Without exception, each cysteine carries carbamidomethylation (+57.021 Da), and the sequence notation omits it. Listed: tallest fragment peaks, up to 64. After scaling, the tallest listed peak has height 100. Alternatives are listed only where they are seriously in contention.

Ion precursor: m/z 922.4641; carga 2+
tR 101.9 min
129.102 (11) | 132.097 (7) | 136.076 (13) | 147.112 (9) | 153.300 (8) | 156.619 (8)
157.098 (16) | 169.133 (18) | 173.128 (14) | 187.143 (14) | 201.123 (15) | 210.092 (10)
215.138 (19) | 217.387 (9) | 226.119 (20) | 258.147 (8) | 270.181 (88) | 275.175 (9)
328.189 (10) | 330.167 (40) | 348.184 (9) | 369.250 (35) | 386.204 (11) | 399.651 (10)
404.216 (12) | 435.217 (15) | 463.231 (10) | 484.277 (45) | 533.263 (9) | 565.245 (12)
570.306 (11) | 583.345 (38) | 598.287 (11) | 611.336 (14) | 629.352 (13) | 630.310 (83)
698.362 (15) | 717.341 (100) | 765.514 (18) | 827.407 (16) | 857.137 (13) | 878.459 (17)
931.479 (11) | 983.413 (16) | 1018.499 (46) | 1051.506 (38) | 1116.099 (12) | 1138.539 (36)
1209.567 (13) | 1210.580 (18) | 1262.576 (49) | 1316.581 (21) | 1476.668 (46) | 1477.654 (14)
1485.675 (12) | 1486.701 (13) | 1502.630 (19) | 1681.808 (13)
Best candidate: (+42.01)-LLVDVDESTLSPEEQK
ID confidence: almost certain
Calculated mass: 1842.9099 Da
Taxon: Homo sapiens
Identified fragments: 129.102 y(1)-H2O | 147.112 y(1) | 258.147 y(2)-NH3 | 275.175 y(2) | 328.189 internal-LVD | 386.204 y(3)-H2O | 404.216 y(3) | 533.263 y(4) | 630.310 y(5) | 717.341 y(6) | 931.479 y(8) | 1018.499 y(9) | 1262.576 y(11) | 1476.668 y(13)

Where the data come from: The sample analysed here came from Homo sapiens. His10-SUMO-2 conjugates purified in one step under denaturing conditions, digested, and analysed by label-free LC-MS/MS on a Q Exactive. Conditions of this sample: strain: U2OS; extract: His10-SUMO-2 conjugate purification (denaturing). Proteolysis: trypsin. The technique used to fragment the peptides was HCD.